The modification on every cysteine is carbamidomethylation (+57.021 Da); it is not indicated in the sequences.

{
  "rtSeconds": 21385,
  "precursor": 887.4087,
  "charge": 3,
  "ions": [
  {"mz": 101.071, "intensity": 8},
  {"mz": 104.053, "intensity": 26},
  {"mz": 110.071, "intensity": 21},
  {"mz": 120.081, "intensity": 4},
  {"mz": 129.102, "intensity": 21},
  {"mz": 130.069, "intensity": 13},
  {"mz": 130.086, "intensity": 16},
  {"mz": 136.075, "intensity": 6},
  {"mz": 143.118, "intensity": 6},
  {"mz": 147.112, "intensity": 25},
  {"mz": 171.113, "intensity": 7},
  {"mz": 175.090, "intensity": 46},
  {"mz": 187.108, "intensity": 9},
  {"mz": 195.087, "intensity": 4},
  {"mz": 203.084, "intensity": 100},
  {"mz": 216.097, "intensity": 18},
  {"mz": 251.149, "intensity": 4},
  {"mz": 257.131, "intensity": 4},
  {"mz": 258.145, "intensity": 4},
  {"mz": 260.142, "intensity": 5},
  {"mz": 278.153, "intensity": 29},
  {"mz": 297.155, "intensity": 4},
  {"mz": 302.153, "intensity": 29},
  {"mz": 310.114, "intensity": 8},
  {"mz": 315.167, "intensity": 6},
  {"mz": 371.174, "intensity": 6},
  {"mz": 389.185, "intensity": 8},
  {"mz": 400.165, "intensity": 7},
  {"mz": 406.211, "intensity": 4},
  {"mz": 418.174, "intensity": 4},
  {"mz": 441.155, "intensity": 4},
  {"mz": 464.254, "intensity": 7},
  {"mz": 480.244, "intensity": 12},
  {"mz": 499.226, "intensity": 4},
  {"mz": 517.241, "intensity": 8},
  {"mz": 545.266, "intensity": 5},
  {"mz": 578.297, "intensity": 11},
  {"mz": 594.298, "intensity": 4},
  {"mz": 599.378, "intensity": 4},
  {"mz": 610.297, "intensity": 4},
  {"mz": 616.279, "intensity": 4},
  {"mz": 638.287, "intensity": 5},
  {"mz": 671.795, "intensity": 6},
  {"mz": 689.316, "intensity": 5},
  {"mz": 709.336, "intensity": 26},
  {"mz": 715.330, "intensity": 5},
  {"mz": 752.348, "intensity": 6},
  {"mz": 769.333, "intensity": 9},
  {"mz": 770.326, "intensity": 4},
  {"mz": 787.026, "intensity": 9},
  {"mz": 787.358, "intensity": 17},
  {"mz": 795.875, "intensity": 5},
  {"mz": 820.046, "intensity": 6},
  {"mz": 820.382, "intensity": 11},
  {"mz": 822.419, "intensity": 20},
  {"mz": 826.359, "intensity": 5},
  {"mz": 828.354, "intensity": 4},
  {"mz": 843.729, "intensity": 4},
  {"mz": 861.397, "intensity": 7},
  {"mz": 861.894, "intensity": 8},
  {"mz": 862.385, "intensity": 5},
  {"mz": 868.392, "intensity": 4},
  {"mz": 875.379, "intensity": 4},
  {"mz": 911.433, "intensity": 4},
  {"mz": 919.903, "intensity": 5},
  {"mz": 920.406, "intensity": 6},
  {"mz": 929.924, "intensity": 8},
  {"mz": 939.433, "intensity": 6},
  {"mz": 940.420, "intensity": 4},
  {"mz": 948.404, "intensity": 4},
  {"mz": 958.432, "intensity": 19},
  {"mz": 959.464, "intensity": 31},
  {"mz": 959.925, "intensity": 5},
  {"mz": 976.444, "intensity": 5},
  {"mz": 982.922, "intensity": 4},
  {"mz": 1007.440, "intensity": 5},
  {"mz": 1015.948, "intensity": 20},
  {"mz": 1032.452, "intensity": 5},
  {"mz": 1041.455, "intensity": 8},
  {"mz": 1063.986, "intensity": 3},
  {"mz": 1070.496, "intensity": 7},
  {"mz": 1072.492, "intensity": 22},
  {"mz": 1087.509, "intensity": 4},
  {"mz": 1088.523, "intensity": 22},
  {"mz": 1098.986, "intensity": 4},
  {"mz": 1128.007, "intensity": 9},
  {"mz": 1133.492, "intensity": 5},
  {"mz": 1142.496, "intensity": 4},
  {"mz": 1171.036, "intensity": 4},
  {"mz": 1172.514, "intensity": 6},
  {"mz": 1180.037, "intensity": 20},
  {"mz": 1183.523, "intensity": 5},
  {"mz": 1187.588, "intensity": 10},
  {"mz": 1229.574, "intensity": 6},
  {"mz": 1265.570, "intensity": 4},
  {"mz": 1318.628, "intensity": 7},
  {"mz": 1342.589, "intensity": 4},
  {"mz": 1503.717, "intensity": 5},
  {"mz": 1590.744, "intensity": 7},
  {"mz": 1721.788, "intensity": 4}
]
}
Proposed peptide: MAVSQIDGHMSGQMVEHLMNSVMK
Certainty: confident, 99%
Other possibilities: none close
PTMs: none | Precursor mass error: -0.2 ppm | Cleavages seen: 22 of 23 | From protein: A-kinase anchor protein 3 (AKAP3, O75969) | Position in protein: 656-679 | Protein's organism: Homo sapiens
Peak identities: 101.071 [imm(Q)]; 104.053 [imm(M)]; 110.071 [imm(H)]; 129.102 [y1-H2O]; 130.086 [y1-NH3]; 143.118 [internal-AV-CO]; 147.112 [y1]; 171.113 [internal-AV]; 175.090 [a2]; 187.108 [internal-VS]; 195.087 [internal-GH]; 203.084 [b2]; 216.097 [internal-SQ]; 251.149 [internal-HL]; 258.145 [internal-AVS]; 260.142 [y2-H2O]; 278.153 [y2]; 297.155 [internal-VSQ-H2O]; 302.153 [b3]; 310.114 [internal-DGH]; 315.167 [internal-VSQ]; 371.174 [b4-H2O]; 389.185 [b4]; 441.155 [internal-DGHM]; 464.254 [y4]; 480.244 [y8++]; 517.241 [b5]; 578.297 [y5]; 594.298 [y10++]; 671.795 [b13++]; 709.336 [y6]; 715.330 [y12-NH3++]; 787.026 [y21+++]; 787.358 [y14-NH3++]; 795.875 [y14++]; 820.046 [y22+++]; 820.382 [y22+++ iso1]; 822.419 [y7]; 843.729 [y23+++]; 861.397 [y15++]; 861.894 [y15++ iso1]; 911.433 [a9]; 919.903 [b17++]; 920.406 [b17++ iso1]; 929.924 [y16++]; 939.433 [b9]; 958.432 [y17++]; 976.444 [b18++]; 1007.440 [y18-NH3++]; 1015.948 [y18++]; 1063.986 [y19-NH3++]; 1072.492 [y19++]; 1088.523 [y9]; 1098.986 [b20++]; 1128.007 [y20-NH3++]; 1133.492 [b21-H2O++]; 1142.496 [b21++]; 1171.036 [y21-H2O++]; 1180.037 [y21++]; 1183.523 [b22-NH3++]; 1187.588 [y10]; 1229.574 [y22++]; 1318.628 [y11]; 1342.589 [b13]; 1503.717 [y13]; 1590.744 [y14]; 1721.788 [y15]

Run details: The sample was taken from Homo sapiens. The digestion used trypsin. The experiment used HCD for fragmentation.